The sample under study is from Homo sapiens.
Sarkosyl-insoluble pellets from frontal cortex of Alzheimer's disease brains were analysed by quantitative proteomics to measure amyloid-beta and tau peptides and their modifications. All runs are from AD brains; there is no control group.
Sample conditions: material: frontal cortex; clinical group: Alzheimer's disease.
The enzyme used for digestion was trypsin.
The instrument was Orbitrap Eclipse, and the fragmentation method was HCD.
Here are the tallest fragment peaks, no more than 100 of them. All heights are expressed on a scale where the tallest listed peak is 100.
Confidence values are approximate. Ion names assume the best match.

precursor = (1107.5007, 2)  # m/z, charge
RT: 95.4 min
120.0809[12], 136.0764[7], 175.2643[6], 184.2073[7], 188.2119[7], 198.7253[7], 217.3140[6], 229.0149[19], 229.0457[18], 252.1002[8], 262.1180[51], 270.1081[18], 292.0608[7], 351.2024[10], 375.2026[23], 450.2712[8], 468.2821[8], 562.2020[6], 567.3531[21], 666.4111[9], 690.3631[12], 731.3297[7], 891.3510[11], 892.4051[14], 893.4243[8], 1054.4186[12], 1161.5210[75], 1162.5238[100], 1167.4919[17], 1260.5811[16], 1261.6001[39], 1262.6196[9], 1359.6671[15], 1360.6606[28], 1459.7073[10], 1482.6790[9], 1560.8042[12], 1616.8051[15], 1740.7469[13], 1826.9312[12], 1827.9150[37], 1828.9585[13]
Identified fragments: 120.08: imm(F); 136.08: imm(Y); 262.12: b2; 375.20: b3; 731.33: y5; 891.35: y6; 1054.42: y7; 1167.49: y8; 1740.75: y13
Ranked matches:
#1 FNIVEEDTVLYC[Carbamidomethyl]YEYEK (confidence 0.90)
Modifications: carbamidomethylation on C12 | Chemical formula: C101H144N20O34S | Precursor mass error: -0.3 ppm | Bonds covered: 7 of 16 | Taxon: Homo sapiens
Apparently also in the isolation window: EASVPLGTVVVPGDSDLELC[Carbamidomethyl]R (2+), giving 690.36: y5; 1161.52: y10; 1260.58: y11; 1616.81: y15; 1826.93: y17